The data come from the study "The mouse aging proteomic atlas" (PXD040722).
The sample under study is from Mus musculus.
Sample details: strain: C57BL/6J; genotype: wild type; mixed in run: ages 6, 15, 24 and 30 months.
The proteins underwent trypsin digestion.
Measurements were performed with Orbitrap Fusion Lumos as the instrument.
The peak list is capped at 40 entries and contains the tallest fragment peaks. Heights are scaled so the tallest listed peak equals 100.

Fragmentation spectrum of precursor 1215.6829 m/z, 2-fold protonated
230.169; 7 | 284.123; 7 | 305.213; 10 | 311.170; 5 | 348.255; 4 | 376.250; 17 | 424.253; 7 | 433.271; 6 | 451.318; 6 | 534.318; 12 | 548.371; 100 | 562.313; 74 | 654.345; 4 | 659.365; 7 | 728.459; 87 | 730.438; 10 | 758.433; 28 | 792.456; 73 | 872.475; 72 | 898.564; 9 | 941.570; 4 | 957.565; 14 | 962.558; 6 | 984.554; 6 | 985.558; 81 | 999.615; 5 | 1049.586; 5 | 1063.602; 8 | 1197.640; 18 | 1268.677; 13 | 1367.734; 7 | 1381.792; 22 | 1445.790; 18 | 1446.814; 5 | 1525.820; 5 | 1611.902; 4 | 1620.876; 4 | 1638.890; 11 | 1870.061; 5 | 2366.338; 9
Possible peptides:
  [TMTpro]-AGEPVNIPADVTGLPM[Oxidation]PK[TMTpro] 0.98
Modified residues: a TMTpro tag on the N-terminus, oxidation on M16 and a TMTpro tag on K18
Bond coverage: 14 of 17
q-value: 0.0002
Protein match: Titin (Ttn, A2ASS6)
Protein positions: 17201-17218
Observed mass: 2429.351 Da
Order taken from the database: P8-D10, P15-M16
Fragment annotation:
GEP internal: 284.123
intact tag: 305.213
PVN internal: 311.170
a1: 348.255
b1: 376.250
PVNI internal: 424.253
b2: 433.271
y1: 451.318
a3: 534.318
y2: 548.371
b3: 562.313
b4: 659.365
y4-CH4SO: 728.459
a5: 730.438
b5: 758.433
y4: 792.456
b6: 872.475
y6-CH4SO: 898.564
a7: 957.565
y6: 962.558
b7: 985.558
y7-CH4SO: 999.615
y7: 1063.602
b10: 1268.677
b11: 1367.734
y11-CH4SO: 1381.792
y11: 1445.790
b13: 1525.820
b14-H2O: 1620.876
b14: 1638.890